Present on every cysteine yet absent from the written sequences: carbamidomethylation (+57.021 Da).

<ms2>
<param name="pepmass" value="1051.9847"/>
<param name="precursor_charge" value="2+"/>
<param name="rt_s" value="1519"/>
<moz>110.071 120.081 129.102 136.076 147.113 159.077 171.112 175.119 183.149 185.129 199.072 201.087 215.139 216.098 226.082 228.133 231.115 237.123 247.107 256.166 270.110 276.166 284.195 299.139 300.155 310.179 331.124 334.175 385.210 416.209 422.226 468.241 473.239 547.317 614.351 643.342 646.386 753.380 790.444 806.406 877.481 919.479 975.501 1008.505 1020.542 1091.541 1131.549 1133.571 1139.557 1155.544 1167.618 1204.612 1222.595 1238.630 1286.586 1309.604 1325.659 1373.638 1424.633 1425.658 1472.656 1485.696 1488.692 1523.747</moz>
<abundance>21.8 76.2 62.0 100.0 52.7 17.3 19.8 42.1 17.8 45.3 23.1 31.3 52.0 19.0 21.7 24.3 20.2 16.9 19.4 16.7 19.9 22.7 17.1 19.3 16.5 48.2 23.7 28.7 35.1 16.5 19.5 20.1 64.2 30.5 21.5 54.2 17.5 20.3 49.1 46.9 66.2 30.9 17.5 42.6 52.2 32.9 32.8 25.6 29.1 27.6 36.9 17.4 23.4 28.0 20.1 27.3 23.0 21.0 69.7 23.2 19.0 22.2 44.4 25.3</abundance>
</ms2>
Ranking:
1. IAAEMVDSM[+15.9949]MMSGSVSAITR: 0.60
2. IAAEMVDSMM[+15.9949]MSGSVSAITR: 0.30
The peaks do not settle the modification site.
Protein: Penicillin-binding protein activator LpoB (VC_1894, Q9KQV4)
Identified fragments under the best match:
175.119  y1 +R
276.166  y2 +T
547.317  y5 +SAI
646.386  y6 +V
790.444  y8 +GS
877.481  y9 +S
1008.505  y10 +M
1139.557  y11 +M
1286.586  y12 +M[+15.9949]
1373.638  y13 +S
185.129  b2 +IA
256.166  b3 +A
385.210  b4 +E
1222.595  y12-64

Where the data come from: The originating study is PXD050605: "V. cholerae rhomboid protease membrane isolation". Derived from Vibrio cholerae O1 biovar El Tor str. N16961. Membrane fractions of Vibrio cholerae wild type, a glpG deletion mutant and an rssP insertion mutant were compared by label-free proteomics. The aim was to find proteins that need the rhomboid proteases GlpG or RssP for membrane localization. The sample: strain: N16961; material: membrane fraction; fraction: gel band 10. Enzymatic digestion was performed using trypsin. MS used: Orbitrap Fusion Lumos.